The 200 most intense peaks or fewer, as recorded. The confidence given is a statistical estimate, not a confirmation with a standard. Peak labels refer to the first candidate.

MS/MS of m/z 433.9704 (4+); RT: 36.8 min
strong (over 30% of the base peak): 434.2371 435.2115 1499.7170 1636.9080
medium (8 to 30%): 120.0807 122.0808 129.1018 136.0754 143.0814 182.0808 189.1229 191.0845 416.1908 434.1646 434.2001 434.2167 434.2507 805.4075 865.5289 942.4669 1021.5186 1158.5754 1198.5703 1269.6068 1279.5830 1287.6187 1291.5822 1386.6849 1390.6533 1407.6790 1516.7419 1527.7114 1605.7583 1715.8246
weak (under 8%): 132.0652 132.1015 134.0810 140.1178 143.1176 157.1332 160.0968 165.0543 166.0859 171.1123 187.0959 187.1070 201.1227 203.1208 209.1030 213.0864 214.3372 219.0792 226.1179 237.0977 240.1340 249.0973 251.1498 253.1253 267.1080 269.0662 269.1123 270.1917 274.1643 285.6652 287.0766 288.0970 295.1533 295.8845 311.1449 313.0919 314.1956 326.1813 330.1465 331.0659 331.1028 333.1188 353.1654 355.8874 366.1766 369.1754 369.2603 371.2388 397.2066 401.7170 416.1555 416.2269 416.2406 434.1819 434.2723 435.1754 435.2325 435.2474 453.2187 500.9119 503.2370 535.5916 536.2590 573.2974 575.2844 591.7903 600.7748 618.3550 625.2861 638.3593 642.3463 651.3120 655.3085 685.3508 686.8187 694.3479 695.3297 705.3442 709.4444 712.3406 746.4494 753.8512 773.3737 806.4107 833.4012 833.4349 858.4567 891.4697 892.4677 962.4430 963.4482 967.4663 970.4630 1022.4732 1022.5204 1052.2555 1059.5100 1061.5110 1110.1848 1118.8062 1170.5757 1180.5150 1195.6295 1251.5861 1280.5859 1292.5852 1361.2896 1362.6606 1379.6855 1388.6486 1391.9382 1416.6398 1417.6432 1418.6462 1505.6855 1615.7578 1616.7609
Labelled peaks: 189.1229 [y2], 326.1813 [y3], 858.4567 [y7], 1021.5186 [y8], 1158.5754 [y9], 1287.6187 [y10], 1386.6849 [y11], 535.5916 [y13+++], 575.2844 [b5], 712.3406 [b6], 1407.6790 [b11], 171.1123 [y2-H2O], 1269.6068 [y10-H2O], 1499.7170 [y12-H2O], 330.1465 [b3-NH3], 1291.5822 [b10-NH3], 1390.6533 [b11-NH3], 1527.7114 [b12-NH3], 1379.6855 [a11], 366.1766 [int. VEH], 434.2167 [int. YRN], 136.0754 [imm. Y], 1022.5204 [y8 M+1], 1292.5852 [b10-NH3 M+1]
Best match: KSMVEHYYRNVHAV
P(correct): 99%
Other possibilities: none found
PTMs: none
Molecular formula: C77H117N23O21S
Monoisotopic mass: 1731.8515 Da
Error: +0.6 ppm
Cleavages seen: 8 of 13
Protein match: Ras-related protein Rab-33A (RAB33A, Q14088)
Position in protein: 100-113
Protein's organism: Homo sapiens
Order taken from the database: S2-M3, Y8-V11, A13-V14

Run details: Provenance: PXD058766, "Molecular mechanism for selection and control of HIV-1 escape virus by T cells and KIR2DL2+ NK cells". The study's record names Homo sapiens and Human immunodeficiency virus 1. The study examines how HLA-C*12:02-restricted CD8+ T cells select an HIV-1 Pol escape mutant (PolV472A) and how KIR2DL2+ NK cells recognise cells infected with it. HLA class I immunopeptidomes were profiled from CD4.221-C*12:02 cells infected with wild-type NL4-3 or the PolV472A mutant virus, each sample split into odd and even HPLC fraction pools. Conditions of this sample: strain: CD4.221-C*12:02; material: B lymphoblastoid cells; treatment: HIV-1 NL4-3 infection; genotype: virus wild type; time: 3 days post infection; extract: HLA class I peptides (W6/32 immunoprecipitation); fraction: even fraction pool. The peptides were analyzed without enzymatic digestion. Instrument: Q Exactive HF.